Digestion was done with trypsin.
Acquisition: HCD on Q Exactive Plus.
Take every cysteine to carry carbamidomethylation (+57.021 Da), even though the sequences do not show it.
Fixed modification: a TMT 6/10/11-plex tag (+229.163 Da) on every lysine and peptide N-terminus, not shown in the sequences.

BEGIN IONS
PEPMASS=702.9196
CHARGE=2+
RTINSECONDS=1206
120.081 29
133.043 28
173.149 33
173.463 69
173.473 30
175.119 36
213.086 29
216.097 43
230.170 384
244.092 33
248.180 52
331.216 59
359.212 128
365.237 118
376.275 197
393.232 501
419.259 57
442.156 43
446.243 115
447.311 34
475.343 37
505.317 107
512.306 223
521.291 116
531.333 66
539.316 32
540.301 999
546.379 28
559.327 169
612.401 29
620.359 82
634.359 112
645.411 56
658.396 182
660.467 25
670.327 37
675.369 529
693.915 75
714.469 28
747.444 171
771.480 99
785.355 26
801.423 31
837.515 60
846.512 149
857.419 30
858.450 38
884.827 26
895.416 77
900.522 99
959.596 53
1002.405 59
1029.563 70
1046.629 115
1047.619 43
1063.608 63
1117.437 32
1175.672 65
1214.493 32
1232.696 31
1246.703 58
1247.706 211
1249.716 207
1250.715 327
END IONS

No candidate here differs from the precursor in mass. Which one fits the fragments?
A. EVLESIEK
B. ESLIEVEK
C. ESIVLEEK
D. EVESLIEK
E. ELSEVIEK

C fits best.

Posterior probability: 99%
Peak assignments: 230.170 (tag ion); 331.216 (a1); 359.212 (b1); 376.275 (y1); 446.243 (b2); 505.317 (y2); 531.333 (a3); 559.327 (b3); 634.359 (y3); 658.396 (b4); 693.915 (p-H2O²⁺); 747.444 (y4); 771.480 (b5); 846.512 (y5); 900.522 (b6); 959.596 (y6); 1029.563 (b7); 1046.629 (y7)